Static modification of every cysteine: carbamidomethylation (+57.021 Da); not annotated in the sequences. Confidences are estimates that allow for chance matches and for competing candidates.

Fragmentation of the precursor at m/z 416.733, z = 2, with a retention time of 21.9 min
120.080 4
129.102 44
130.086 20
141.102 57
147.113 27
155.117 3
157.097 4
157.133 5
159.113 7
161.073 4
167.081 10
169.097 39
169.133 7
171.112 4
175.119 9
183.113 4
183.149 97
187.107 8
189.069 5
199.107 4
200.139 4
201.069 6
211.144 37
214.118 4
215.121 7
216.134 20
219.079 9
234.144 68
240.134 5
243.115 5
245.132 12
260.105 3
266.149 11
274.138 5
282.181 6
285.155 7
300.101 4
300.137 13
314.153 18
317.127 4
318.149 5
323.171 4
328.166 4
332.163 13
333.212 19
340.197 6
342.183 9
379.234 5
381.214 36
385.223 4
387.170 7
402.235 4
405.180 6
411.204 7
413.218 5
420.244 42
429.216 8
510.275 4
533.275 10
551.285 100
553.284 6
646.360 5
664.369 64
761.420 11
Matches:
  APIMSVSK [99%]
Modifications: none
Calculated monoisotopic mass: 831.4524 Da
Explained intensity: 84%
Cleavages seen: 7 of 7
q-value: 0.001
Peaks accounted for: 147.113 -> y1, 234.144 -> y2, 333.212 -> y3, 420.244 -> y4, 551.285 -> y5, 664.369 -> y6, 761.420 -> y7, 381.214 -> y7 2+, 169.097 -> b2, 282.181 -> b3, 413.218 -> b4, 129.102 -> y1-H2O, 130.086 -> y1-NH3, 216.134 -> y2-H2O, 402.235 -> y4-H2O, 533.275 -> y5-H2O, 646.360 -> y6-H2O, 141.102 -> a2, 385.223 -> a4, 159.113 -> SV-CO internal, 183.149 -> PI-CO internal, 187.107 -> SV internal, 201.069 -> MS-H2O internal, 211.144 -> PI internal, 219.079 -> MS internal, 245.132 -> IM internal, 274.138 -> SVS internal, 300.137 -> MSV-H2O internal, 314.153 -> IMS-H2O internal, 318.149 -> MSV internal, 332.163 -> IMS internal, 342.183 -> PIM internal, 405.180 -> MSVS internal, 429.216 -> PIMS internal

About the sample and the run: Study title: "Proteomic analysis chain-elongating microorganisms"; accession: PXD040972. Experimental condition: organism: Clostridium kluyveri-dominated enrichment culture; material: cell pellet; medium: mineral medium. Enzyme used for proteolysis: trypsin. The mass spectrometer used was Q Exactive, with HCD as the fragmentation method.